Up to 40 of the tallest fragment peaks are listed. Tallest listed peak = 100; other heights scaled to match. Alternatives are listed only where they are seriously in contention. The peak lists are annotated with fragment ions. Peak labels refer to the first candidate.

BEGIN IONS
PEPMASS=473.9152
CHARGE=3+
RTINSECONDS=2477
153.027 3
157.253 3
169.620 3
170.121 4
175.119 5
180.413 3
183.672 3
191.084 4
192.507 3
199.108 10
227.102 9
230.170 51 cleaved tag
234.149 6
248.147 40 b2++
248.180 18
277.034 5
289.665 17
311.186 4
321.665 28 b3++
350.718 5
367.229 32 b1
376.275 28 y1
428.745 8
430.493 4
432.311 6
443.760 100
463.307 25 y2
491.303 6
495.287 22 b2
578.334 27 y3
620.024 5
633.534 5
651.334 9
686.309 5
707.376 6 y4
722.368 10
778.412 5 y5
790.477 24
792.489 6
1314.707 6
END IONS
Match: [TMT6plex]-HQM[Oxidation]AEDSK[TMT6plex] (0.99)
Calculated monoisotopic mass: 1418.7230 Da; Precursor error: +0.6 ppm; Matched intensity: 47%; Protein: Formin-binding protein 1 (FNBP1, Q96RU3); Measured neutral mass: 1418.724 Da; Order not shown by the fragments: none

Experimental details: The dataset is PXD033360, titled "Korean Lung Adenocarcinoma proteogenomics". The sample was taken from Homo sapiens. Sample details: material: lung tissue; clinical group: never-smoker lung adenocarcinoma without EGFR or ALK alteration; extract: tryptic peptides, high-pH reversed-phase fraction, global proteome; fraction: 12. Enzyme: trypsin. How were the spectra acquired? On Q Exactive, using HCD.